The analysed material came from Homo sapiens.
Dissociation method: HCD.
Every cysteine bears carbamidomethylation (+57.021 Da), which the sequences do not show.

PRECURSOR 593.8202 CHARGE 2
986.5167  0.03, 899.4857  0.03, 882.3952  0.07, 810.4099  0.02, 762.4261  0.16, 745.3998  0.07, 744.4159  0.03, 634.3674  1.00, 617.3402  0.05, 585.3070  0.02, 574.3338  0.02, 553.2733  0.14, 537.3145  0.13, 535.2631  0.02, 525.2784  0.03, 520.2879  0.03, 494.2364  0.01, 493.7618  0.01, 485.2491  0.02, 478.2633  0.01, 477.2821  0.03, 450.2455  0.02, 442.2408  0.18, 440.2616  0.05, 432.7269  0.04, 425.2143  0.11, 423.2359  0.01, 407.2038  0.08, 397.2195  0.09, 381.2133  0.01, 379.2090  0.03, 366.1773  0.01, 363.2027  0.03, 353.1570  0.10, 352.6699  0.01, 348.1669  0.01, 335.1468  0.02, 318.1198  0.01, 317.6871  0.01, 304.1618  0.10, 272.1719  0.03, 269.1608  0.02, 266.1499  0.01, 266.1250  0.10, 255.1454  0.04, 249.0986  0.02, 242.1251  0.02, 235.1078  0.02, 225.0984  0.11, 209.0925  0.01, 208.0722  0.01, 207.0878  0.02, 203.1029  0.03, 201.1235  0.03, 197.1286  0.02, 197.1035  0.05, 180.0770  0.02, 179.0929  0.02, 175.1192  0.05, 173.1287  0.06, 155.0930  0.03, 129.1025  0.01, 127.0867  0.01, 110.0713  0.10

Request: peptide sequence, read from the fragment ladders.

For the precursor at m/z 593.8202 in charge state 2+, the neutral mass is 1185.626 Da.

Here is the y series, read from the C-terminus and starting from water plus a proton (19.018):
y1 175.1192: +156.1014 = R
y2 272.1719: +97.0527 = P
y4 440.2616: +168.0897 = possibly A + P (order not shown)
y5 537.3145: +97.0529 = P
y6 634.3674: +97.0529 = P
y7 762.4261: +128.0587 = Q
y8 899.4857: +137.0596 = H
y9 986.5167: +87.0310 = S
From the last y ion to the whole peptide (MH+): 200.12 = possibly L/I + S, or T + V (order not shown)

b-ion ladder, read starting at the N-terminus, from a single proton (1.007):
b2 201.1235: +200.1162 = possibly L/I + S, or T + V (order not shown)
b4 425.2143: +224.0908 = possibly H + S (order not shown)
b5 553.2733: +128.0590 = Q

From these steps alone: [200.1162]SHQPP[168.0897]PR.

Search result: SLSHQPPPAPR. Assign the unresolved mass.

SL weighs 200.116, for the gap of 200.1162.
PA weighs 168.090, for the gap of 168.0897.
The whole peptide comes to 1185.625 Da, against 1185.626 measured.

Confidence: 0.99
Assignments:
m/z 110.0713: imm. H
m/z 173.1287: a2
m/z 175.1192: y1
m/z 197.1035: int(SH-CO)
m/z 201.1235: b2
m/z 207.0878: int(SH-H2O)
m/z 225.0984: int(SH)
m/z 255.1454: y2-NH3
m/z 266.1250: int(HQ)
m/z 266.1499: int(PPA)
m/z 269.1608: y5²⁺
m/z 272.1719: y2
m/z 317.6871: y6²⁺
m/z 335.1468: int(SHQ-H2O)
m/z 353.1570: int(SHQ)
m/z 363.2027: int(PPPA)
m/z 397.2195: a4
m/z 407.2038: b4-H2O
m/z 423.2359: y4-NH3
m/z 425.2143: b4
m/z 440.2616: y4
m/z 450.2455: y8²⁺
m/z 485.2491: y9-NH3²⁺
m/z 493.7618: y9²⁺
m/z 520.2879: y5-NH3
m/z 525.2784: a5
m/z 535.2631: b5-H2O
m/z 537.3145: y5
m/z 553.2733: b5
m/z 585.3070: precursor-NH3²⁺
m/z 617.3402: y6-NH3
m/z 634.3674: y6
m/z 745.3998: y7-NH3
m/z 762.4261: y7
m/z 899.4857: y8
m/z 986.5167: y9